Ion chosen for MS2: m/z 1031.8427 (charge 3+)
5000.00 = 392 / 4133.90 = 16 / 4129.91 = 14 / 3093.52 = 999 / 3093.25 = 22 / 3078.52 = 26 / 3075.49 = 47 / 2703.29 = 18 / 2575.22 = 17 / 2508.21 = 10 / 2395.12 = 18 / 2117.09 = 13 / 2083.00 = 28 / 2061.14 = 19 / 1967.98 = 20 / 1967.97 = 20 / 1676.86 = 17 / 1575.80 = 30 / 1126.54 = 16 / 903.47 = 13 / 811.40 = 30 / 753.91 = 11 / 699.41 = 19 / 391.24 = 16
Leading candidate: LPFDLLSDFNKDVATKYDSLYEQFPK
Assignment confidence: 0.90
Modifications: none
Molecular formula: C145H213N31O44
Error: -10.3 ppm
Explained intensity: 68%
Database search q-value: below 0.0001
Neutral mass: 3092.506 Da
Residues the ladder does not order: L1-L5, S7-A14, K16-Y17, S19-L20, Y21-E22, F24-K26
Peak assignments: 391.24 y3, 699.41 b6, 811.40 y6, 1126.54 y9, 1575.80 b14, 1676.86 b15, 1967.98 b17, 2083.00 b18, 2395.12 y20, 2508.21 y21, 2575.22 b22, 2703.29 b23, 3093.52 precursor

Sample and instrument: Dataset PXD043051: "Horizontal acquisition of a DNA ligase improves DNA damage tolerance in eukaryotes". The sample analysed here came from Adineta vaga. Sample details: material: whole animal soluble protein extract. Proteins were digested with trypsin. Source instrument: timsTOF Pro.